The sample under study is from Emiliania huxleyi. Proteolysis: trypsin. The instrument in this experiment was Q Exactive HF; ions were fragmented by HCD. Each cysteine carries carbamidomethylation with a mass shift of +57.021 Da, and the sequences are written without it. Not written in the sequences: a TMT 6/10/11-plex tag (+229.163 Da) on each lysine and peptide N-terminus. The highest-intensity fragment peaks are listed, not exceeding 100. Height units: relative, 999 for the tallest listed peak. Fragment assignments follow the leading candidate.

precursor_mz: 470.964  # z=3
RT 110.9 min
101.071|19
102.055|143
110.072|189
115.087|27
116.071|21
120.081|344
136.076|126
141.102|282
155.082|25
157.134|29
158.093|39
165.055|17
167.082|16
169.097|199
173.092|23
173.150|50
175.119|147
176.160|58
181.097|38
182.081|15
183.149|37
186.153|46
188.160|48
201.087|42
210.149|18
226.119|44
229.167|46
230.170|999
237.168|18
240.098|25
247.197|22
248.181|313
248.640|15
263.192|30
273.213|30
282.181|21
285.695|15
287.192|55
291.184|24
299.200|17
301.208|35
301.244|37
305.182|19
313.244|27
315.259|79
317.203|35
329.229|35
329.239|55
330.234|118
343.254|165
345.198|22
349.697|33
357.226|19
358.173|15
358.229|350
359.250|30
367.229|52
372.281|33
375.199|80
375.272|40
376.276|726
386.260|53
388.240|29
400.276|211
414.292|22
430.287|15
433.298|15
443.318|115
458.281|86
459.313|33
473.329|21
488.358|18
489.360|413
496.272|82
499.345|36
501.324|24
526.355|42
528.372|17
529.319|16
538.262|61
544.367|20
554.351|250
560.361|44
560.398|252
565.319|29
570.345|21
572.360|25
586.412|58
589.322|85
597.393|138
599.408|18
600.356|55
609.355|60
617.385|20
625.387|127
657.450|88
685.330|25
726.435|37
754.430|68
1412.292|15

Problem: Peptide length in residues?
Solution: Residue count: 10.

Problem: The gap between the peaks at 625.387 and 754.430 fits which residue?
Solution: Measured gap 129.043 versus residue mass 129.043: a match to glutamate (E).

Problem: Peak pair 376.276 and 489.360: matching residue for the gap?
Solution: Between the peaks lies a gap of 113.084, matching leucine or isoleucine (L/I), for which the residue mass is 113.084.

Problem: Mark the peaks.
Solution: y1 376.28, y2 489.36, y3 560.40, y4 657.45, y4^2+ 329.23, b1 343.25, b2 400.28, b4 554.35, b5 625.39, b6 754.43, y1-NH3 359.25, a1 315.26, a2 372.28, a4 526.36, a5 597.39, a6 726.44, internal PGA 226.12, internal PAL 282.18, imm. E 102.06, intact tag 230.17

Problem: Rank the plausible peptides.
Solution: LGPGAEPALK
Chance of being right: 99%

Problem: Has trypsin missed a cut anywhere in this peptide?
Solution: None present.